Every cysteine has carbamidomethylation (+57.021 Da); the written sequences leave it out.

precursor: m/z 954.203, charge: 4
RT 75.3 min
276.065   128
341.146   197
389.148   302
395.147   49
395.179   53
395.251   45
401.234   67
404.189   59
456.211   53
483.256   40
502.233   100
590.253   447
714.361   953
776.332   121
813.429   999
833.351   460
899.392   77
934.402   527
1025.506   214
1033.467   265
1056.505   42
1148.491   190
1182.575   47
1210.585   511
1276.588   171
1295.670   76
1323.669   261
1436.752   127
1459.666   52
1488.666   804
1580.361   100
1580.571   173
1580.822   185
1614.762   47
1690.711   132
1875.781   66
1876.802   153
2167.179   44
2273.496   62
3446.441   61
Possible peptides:
1) IMRPTDVPDQGLLCDLLWSDPDKDVTGWGENDR 99%
PTMs: only the fixed ones
Bonds covered: 18 of 32
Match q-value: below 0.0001
Observed mass: 3812.783 Da
Fragment matches: 276.07 (int CD) | 341.15 (int PDQ) | 389.15 (int LCD) | 401.23 (b3) | 404.19 (y3) | 456.21 (int DPDK) | 502.23 (int LLCD) | 590.25 (y5) | 714.36 (b6) | 776.33 (y6) | 813.43 (b7) | 833.35 (y7) | 934.40 (y8) | 1025.51 (b9) | 1033.47 (y9) | 1148.49 (y10) | 1210.59 (b11) | 1276.59 (y11) | 1295.67 (a12) | 1323.67 (b12) | 1436.75 (b13) | 1488.67 (y13) | 1690.71 (y15) | 1876.80 (y16)

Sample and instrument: Organism of origin: Schistosoma mansoni. Recorded for this sample: material: esophageal fragment; time: adult, 45 days after mouse infection. The peptides result from digestion with trypsin.